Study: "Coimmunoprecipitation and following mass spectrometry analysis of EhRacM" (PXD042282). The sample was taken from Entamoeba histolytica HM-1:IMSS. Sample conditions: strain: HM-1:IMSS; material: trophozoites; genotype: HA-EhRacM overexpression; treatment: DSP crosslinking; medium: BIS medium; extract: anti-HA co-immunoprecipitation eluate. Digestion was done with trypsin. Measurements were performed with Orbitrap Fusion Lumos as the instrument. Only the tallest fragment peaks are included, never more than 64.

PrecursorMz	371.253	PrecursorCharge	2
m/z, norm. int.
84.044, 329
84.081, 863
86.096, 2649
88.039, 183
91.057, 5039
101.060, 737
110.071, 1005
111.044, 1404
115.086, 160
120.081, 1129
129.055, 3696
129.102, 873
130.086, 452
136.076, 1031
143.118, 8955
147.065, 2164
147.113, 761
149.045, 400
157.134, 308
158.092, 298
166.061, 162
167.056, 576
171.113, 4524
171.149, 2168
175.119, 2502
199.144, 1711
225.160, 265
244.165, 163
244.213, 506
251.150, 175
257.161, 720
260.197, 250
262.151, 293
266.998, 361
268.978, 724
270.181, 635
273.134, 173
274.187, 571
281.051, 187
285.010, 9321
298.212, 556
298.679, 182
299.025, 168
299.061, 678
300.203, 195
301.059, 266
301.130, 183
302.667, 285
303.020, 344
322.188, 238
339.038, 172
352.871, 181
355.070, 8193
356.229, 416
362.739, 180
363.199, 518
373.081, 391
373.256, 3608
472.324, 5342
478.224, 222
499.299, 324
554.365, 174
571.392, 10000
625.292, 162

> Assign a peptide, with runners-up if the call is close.
AVVVVVR
Match probability: 0.99
Next best: nothing close

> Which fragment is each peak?
143.118 (a2), 158.092 (y1-NH3), 171.113 (b2), 171.149 (int. VV-CO), 175.119 (y1), 199.144 (int. VV), 257.161 (y2-NH3), 270.181 (b3), 274.187 (y2), 298.212 (int. VVV), 356.229 (y3-NH3), 362.739 (precursor-NH3^2+), 373.256 (y3), 472.324 (y4), 554.365 (y5-NH3), 571.392 (y5)

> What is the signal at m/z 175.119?
The signal at m/z 175.119 is annotated y1: the last residue (R), charge 1+.